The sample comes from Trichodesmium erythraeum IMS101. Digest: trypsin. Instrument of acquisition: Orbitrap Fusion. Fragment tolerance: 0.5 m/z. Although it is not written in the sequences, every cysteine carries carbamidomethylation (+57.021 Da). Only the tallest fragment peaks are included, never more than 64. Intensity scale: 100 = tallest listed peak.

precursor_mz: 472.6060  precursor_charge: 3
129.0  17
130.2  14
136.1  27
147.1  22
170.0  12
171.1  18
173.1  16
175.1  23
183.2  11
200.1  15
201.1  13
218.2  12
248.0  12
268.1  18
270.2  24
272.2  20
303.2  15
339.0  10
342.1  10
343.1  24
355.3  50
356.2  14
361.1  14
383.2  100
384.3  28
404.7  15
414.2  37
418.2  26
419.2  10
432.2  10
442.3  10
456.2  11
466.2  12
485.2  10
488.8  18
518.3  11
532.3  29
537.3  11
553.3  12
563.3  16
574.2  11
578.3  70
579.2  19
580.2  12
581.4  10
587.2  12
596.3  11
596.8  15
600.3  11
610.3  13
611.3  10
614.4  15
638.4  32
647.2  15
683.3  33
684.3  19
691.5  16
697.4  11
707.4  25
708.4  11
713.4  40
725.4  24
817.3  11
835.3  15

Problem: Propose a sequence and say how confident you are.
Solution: RLIPTGSICSIAK - firm, 99%

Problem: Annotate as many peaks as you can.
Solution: 147.1 = y1 | 218.2 = y2 | 418.2 = y4 | 578.3 = y5 | 270.2 = b2 | 383.2 = b3 | 638.4 = b6 | 725.4 = b7 | 200.1 = y2-H2O | 707.4 = b7-H2O | 355.3 = a3 | 553.3 = a5 | 384.3 = b3 iso1 | 419.2 = y4 iso1 | 579.2 = y5 iso1 | 708.4 = b7-H2O iso1